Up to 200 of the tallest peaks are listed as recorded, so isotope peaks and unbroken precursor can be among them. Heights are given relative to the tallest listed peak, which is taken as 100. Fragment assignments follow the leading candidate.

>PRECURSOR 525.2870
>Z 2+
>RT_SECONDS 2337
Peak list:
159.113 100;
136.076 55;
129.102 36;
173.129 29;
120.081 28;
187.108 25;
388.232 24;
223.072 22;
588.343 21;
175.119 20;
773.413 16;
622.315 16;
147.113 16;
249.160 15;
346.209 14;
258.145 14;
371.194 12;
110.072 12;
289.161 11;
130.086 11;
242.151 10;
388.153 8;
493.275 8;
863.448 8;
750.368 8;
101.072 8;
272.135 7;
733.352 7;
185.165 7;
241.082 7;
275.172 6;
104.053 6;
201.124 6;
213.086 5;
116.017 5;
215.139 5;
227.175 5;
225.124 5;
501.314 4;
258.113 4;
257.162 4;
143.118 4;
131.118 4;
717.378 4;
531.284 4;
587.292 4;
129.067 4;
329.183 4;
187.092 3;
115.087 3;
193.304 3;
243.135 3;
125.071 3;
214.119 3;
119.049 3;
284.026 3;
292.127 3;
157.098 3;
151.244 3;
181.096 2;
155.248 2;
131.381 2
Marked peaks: 147.113 = y1; 275.172 = y2; 346.209 = y3; 493.275 = y4; 622.315 = y5; 750.368 = y6; 863.448 = y7; 187.108 = b2; 129.102 = y1-H2O; 130.086 = y1-NH3; 257.162 = y2-H2O; 258.145 = y2-NH3; 329.183 = y3-NH3; 733.352 = y6-NH3; 159.113 = a2; 371.194 = int(LQE); 101.072 = immonium Q; 120.081 = immonium F
Sequences that fit:
  SVLQEFAQK 99%
Monoisotopic mass: 1048.5553 Da | Precursor error: +3.9 ppm | Bonds covered: 7 of 8 | Order taken from the database: S1-V2

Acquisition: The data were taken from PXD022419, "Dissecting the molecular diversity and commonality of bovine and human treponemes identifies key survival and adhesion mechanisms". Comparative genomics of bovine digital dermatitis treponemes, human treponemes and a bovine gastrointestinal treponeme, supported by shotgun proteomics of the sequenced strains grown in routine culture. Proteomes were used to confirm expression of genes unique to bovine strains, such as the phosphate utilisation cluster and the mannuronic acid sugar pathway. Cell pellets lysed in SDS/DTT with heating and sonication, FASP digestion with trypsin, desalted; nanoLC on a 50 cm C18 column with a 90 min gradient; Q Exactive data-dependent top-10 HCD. Recorded for this sample: organism: Treponema pedis; material: cell pellet. Digestion was done with trypsin. The spectra were recorded on Q Exactive.